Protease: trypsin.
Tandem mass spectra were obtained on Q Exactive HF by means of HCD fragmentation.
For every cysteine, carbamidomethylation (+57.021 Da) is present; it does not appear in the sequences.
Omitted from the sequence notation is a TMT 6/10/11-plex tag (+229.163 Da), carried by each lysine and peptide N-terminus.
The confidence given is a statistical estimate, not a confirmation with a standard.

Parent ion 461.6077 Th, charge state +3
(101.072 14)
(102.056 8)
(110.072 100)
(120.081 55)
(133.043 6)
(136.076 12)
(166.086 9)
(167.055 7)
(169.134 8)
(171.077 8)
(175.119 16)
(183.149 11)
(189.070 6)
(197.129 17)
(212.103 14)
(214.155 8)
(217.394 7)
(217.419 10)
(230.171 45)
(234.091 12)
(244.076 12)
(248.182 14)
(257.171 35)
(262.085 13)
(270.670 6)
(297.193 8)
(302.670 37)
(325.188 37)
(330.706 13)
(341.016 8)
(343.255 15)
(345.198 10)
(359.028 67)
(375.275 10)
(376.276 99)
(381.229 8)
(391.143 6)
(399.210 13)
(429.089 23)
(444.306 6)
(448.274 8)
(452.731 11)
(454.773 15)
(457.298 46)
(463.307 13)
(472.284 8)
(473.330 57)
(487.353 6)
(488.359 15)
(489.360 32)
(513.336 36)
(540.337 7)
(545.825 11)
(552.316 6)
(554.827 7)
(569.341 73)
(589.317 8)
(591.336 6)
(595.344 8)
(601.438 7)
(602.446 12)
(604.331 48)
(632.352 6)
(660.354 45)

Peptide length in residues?
Residues: 10.

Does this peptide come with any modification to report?
Yes (oxidation on M3).

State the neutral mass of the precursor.
Mass (neutral) 1381.801 Da, computed as (m/z − 1.00728) × 3.

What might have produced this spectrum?
LNM[Oxidation]PLPPISR [0.98]

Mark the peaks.
569.341: y5; 604.331: b3; 457.298: b2; 230.171: tag ion; 175.119: y1; 343.255: b1; 472.284: y4; 540.337: b3-CH4SO; 552.316: y5-NH3

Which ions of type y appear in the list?
y1, y4 and y5.